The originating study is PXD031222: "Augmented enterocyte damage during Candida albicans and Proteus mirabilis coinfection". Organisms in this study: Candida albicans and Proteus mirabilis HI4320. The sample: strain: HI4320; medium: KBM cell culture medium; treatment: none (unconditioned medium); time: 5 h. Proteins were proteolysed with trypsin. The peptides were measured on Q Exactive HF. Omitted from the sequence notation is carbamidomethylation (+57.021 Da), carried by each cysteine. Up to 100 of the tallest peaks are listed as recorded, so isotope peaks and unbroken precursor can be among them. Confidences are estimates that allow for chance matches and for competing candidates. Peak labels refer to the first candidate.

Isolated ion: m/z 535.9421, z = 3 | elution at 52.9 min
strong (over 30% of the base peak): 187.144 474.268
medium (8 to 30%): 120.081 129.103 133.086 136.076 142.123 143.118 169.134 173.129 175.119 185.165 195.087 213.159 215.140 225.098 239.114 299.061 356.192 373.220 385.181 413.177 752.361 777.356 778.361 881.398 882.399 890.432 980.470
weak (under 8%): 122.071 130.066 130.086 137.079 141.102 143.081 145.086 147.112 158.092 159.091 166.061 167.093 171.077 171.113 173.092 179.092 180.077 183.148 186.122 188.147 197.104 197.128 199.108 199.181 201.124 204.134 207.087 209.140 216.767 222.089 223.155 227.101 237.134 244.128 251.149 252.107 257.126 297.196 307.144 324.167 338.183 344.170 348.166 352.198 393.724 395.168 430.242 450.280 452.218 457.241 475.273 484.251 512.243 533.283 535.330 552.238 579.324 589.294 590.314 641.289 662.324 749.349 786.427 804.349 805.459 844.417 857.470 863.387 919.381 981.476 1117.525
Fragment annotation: 175.119 is y1; 533.283 is y4; 662.324 is y5; 777.356 is y6; 890.432 is y7; 239.114 is b2; 352.198 is b3; 579.324 is b5; 158.092 is y1-17; 344.170 is y2-17; 159.091 is imm. W; 778.361 is y6 13C
Leading candidate: THILNHLDEATWR - 90%
PTMs: none
Precursor mass error: -0.9 ppm
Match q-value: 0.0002
From protein: RNA polymerase-associated protein RapA (rapA, B4F2H6)
Observed mass: 1604.804 Da